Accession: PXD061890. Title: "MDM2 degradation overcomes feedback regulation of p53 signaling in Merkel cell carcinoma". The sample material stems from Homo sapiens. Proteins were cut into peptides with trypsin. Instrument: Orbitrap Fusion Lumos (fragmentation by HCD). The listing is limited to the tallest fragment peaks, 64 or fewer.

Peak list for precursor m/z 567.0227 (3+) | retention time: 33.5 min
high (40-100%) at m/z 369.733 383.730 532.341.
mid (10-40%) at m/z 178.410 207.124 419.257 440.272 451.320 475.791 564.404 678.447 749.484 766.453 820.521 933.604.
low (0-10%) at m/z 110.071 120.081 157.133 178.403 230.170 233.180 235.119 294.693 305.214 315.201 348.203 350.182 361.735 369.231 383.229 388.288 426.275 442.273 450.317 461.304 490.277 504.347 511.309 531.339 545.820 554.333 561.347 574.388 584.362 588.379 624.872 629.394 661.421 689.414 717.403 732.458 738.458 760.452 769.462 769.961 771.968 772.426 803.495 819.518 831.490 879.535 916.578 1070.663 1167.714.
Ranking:
#1 [+304.2071]-NIPHLAANLK[+304.2071]: 99%
Formula: C65[13C]14H133N17[15N]4O19 | Theoretical neutral mass: 1698.0438 Da | Bonds covered: 9 of 9 | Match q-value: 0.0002 | Protein's organism: Homo sapiens | Precursor neutral mass: 1698.046 Da
Fragment annotation: 451.320 [y1], 564.404 [y2], 678.447 [y3], 749.484 [y4], 820.521 [y5], 933.604 [y6], 1070.663 [y7], 1167.714 [y8], 584.362 [y8(2+)], 419.257 [b1], 532.341 [b2], 629.394 [b3], 766.453 [b4], 383.730 [b4(2+)], 879.535 [b5], 440.272 [b5(2+)], 475.791 [b6(2+)], 511.309 [b7(2+)], 624.872 [b9(2+)], 661.421 [y3-NH3], 732.458 [y4-NH3], 803.495 [y5-NH3], 916.578 [y6-NH3], 504.347 [a2], 738.458 [a4], 561.347 [prec-NH3(3+)], 207.124 [internal PH-CO], 235.119 [internal PH], 348.203 [internal IPH], 490.277 [internal PHLAA], 110.071 [imm H], 305.214 [intact tag]